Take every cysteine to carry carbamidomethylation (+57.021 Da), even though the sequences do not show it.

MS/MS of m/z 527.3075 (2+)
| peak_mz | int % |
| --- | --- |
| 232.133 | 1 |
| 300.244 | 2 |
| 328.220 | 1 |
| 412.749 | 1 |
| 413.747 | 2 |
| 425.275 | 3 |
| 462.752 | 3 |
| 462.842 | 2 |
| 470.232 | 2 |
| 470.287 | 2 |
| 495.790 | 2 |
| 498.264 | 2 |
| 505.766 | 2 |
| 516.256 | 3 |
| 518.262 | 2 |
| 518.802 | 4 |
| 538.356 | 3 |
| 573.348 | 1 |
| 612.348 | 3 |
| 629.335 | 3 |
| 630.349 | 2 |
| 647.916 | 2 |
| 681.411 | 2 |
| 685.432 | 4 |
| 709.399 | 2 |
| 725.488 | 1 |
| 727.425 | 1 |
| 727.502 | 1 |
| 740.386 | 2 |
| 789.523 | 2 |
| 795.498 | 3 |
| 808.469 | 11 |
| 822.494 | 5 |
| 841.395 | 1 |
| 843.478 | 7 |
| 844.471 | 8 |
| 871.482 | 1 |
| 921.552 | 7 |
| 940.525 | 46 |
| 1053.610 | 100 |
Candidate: LPK[+86.0368]IFHVN
Probability: 0.90
Modified residues: hydroxyisobutyrylation on K3
Explained intensity: 80%
Bonds covered: 7 of 7
Protein: Phosphoenolpyruvate carboxykinase, cytosolic [GTP] (Pck1, Q9Z2V4)
Measured neutral mass: 1052.600 Da
Cleavage: one end was not made by the enzyme
Order not shown by the fragments: none
Identified fragments:
ion	m/z
y2	232.133
b3	425.275
y4	516.256
precursor-NH3 2+	518.802
b4	538.356
int(K[+86.0368]IFH)	612.348
y5	629.335
b5	685.432
int(PK[+86.0368]IFH)	709.399
int(PK[+86.0368]IFHV)	808.469
b6	822.494
y6	843.478
b7	921.552
y7	940.525
precursor	1053.610

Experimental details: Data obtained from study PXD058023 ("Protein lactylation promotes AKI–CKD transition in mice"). The analysed material came from Mus musculus. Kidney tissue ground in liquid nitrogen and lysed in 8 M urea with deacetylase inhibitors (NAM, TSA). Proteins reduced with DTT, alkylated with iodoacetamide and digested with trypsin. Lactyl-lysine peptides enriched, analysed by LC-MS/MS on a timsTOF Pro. Experimental condition: material: kidney. Protein cleavage by trypsin. MS used: timsTOF Pro. Multiply charged fragments may be listed at their singly charged m/z, since the data were charge-deconvoluted.